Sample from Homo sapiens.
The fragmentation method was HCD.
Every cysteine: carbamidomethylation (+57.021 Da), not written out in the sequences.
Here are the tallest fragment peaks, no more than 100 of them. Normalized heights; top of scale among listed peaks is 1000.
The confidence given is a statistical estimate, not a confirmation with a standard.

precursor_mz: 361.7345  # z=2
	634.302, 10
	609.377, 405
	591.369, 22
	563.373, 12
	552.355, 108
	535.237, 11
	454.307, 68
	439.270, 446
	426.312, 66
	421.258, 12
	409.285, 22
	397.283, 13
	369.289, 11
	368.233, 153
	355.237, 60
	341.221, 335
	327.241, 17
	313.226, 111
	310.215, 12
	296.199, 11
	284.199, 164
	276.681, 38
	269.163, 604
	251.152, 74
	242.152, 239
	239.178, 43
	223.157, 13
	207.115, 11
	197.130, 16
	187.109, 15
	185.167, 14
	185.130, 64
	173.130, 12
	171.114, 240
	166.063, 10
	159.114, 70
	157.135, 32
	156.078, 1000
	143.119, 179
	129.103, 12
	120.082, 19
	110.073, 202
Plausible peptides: {"LGIAVIH": "50%", "LGLAVIH": "50%"}
The sequence fits with Ile and with Leu.
Observed mass: 721.454 Da
Annotation under the best match:
| m/z | ion |
|---|---|
| 156.078 | y1+ |
| 269.163 | y2+ |
| 439.270 | y4+ |
| 609.377 | y6+ |
| 341.221 | internal GIAV |
| 171.114 | b2+ |
| 242.152 | internal GIA |
| 110.073 | immonium H |
| 143.119 | a2+ |
| 284.199 | b3+ |
| 368.233 | y3+ |
| 552.355 | y5+ |
| 251.152 | y2-H2O+ |
| 454.307 | b5+ |
| 426.312 | a5+ |
| 185.130 | internal IA |
| 355.237 | b4+ |
| 276.681 | y5++ |
| 157.135 | internal IA-CO |
| 327.241 | a4+ |
| 397.283 | internal IAVI |
| 421.258 | y4-H2O+ |